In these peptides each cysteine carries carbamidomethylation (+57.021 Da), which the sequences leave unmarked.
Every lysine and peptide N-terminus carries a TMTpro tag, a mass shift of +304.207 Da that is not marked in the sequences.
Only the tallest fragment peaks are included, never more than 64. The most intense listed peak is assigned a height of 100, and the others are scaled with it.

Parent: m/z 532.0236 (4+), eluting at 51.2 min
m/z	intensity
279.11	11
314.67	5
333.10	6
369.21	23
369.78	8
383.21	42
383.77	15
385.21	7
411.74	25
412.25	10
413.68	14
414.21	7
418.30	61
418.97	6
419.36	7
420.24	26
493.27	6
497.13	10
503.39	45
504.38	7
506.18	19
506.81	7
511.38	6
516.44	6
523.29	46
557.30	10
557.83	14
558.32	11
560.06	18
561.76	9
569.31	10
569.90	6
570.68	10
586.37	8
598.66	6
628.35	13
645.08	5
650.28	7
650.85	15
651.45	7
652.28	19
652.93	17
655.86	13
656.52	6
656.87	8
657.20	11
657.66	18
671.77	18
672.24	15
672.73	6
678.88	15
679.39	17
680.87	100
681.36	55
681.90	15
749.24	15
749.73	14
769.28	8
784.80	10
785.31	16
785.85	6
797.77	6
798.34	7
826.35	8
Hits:
1. LLPHGYEGQGPDHSSAR: 0.99
Monoisotopic mass: 2124.0673 Da; Intensity explained: 49%; Observed mass: 2124.065 Da
Peak annotations:
333.10	y3
383.21	b4^2+
411.74	b5^2+
413.68	y8^2+
418.30	b1
420.24	y4
503.39	a2
506.18	y10^2+
557.30	y5
557.83	b7^2+
570.68	y11^2+
586.37	b8^2+
628.35	b3
652.28	y12^2+
672.24	y6
678.88	b10^2+
680.87	y13^2+
749.24	y14^2+
769.28	y7
784.80	b12^2+
797.77	y15^2+
826.35	y8

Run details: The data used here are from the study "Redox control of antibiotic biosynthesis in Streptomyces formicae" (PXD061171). Sample from Streptomyces formicae. Experimental condition: material: whole-cell biomass; medium: SFM agar; time: 5 days growth. Enzyme: trypsin. Fragment spectra were generated by CID and measured on Orbitrap Eclipse. Low-resolution MS/MS; allow 0.5 m/z on fragment masses.